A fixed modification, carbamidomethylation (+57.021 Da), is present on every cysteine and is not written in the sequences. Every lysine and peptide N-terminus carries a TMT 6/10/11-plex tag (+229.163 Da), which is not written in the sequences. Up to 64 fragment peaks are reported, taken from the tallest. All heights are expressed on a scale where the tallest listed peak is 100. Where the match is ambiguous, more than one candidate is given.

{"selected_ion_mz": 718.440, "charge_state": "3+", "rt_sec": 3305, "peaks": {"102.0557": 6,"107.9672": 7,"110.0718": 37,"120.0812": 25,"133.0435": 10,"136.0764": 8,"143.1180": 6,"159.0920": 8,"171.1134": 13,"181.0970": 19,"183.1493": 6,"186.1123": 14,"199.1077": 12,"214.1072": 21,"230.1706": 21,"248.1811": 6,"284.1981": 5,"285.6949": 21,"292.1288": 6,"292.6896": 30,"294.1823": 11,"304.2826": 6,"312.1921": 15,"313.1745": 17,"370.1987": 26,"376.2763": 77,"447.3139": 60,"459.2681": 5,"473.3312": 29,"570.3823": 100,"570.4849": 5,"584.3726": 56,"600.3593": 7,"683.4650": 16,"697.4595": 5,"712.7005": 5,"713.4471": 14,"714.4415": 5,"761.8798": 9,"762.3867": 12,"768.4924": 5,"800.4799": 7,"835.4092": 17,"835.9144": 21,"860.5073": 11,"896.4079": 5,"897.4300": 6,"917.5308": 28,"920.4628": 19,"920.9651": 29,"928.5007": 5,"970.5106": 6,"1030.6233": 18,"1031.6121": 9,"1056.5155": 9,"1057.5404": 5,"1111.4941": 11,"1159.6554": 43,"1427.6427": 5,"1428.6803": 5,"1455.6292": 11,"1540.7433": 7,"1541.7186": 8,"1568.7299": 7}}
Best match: LQELFGLEPTIIPPK
Estimated probability: 99%
PTMs: only the fixed ones
Explained intensity: 42%
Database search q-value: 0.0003
Precursor neutral mass: 2152.298 Da
Order not shown by the fragments: L1-E3, P9-I11
Peaks accounted for: imm E at 102.0557, imm F at 120.0812, whole tag at 230.1706, y3++ at 285.6949, int(PTI-H2O) at 294.1823, int(PTI) at 312.1921, y1 at 376.2763, y2 at 473.3312, y3 at 570.3823, b3 at 600.3593, y4 at 683.4650, b4 at 713.4471, b5 at 860.5073, b6 at 917.5308, b7 at 1030.6233, b8 at 1159.6554

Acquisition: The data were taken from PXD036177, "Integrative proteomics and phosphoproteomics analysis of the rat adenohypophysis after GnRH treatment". The sample is from Rattus norvegicus. Recorded for this sample: material: adenohypophysis; multiplexed conditions: negative control and GnRH (gonadorelin) treated. Protease for the digest: trypsin. Fragmentation by HCD; spectra measured on Q Exactive HF.